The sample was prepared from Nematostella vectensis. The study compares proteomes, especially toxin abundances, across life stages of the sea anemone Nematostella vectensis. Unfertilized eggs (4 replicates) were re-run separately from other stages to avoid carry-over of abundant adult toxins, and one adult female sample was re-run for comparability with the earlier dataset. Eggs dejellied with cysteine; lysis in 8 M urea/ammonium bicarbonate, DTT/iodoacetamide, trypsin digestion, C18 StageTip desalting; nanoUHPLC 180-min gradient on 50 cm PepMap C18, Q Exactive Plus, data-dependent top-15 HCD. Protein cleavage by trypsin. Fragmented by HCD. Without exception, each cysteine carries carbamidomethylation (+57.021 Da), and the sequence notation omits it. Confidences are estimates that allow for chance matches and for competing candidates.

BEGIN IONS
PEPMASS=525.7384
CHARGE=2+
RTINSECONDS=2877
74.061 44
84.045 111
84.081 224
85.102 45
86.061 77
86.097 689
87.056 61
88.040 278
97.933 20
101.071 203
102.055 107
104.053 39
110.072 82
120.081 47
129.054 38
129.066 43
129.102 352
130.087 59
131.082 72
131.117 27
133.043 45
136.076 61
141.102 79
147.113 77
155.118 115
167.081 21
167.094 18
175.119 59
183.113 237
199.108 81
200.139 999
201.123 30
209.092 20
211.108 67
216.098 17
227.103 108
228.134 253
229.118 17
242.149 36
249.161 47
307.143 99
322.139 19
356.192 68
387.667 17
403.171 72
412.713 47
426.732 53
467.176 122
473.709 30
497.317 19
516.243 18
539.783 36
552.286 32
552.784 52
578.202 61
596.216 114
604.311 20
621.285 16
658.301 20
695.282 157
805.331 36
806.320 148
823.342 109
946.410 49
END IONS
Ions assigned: 147.113 -> y_1 +K, 307.143 -> y_2 +C, 467.176 -> y_3 +C, 596.216 -> y_4 +E, 695.282 -> y_5 +V, 823.342 -> y_6 +Q, 228.134 -> b_2 +NI, 356.192 -> b_3 +Q, 129.102 -> y_1-H2O, 130.087 -> y_1-NH3, 578.202 -> y_4-H2O, 805.331 -> y_6-H2O, 806.320 -> y_6-NH3, 403.171 -> y_6-H2O^2, 211.108 -> b_2-NH3, 87.056 -> a_1, 200.139 -> a_2, 201.123 -> internal VE-CO, 229.118 -> internal VE, 242.149 -> internal IQ, 84.045 -> imm E-H2O, 84.081 -> imm K-NH3, 86.097 -> imm L/I, 101.071 -> imm Q, 102.055 -> imm E, 133.043 -> imm C(cam)
Best candidate: NIQVECCK, 0.99
Formula: C41H71N13O15S2
Calculated monoisotopic mass: 1049.4634 Da
Intensity explained: 67%
Protein match: Nucleosome assembly protein 1-like 1 (NEMVEDRAFT_v1g236778, A7RZK7)
Precursor neutral mass: 1049.462 Da